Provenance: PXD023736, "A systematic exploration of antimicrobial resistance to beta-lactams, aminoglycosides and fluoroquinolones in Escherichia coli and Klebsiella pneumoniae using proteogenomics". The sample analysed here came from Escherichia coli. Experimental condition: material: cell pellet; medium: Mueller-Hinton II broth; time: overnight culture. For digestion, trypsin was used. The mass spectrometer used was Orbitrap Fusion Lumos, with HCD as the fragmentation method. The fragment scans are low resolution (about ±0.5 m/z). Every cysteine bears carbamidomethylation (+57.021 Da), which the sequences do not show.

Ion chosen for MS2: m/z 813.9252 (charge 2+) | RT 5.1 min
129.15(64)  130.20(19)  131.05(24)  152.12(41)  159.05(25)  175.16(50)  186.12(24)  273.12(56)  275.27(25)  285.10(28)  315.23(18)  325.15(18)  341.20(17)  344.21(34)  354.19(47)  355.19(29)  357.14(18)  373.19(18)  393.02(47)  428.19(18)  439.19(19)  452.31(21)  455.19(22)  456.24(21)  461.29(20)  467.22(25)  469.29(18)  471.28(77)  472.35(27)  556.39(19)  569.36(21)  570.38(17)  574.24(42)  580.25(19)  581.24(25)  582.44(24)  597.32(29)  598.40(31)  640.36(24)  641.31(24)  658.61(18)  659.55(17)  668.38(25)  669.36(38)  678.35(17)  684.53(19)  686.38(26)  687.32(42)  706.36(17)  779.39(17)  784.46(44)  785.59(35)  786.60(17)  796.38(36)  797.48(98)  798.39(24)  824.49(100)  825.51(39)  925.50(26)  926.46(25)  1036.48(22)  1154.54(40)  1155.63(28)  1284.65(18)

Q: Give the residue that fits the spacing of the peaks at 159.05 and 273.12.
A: The two peaks differ by 114.07; this matches asparagine (N), residue mass 114.04.

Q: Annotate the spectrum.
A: 129.15 = y1-H2O, 131.05 = a2, 159.05 = b2, 273.12 = b3, 275.27 = y2, 344.21 = b4, 455.19 = b5-H2O, 471.28 = y4, 472.35 = y4 13C, 574.24 = b6, 824.49 = y7, 825.51 = y7 13C, 925.50 = y8, 1154.54 = y10, 1155.63 = y10 13C

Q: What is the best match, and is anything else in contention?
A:
#1 SANAETQTPQQPVKK [99%]

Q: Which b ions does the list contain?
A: b2, b3, b4 and b6.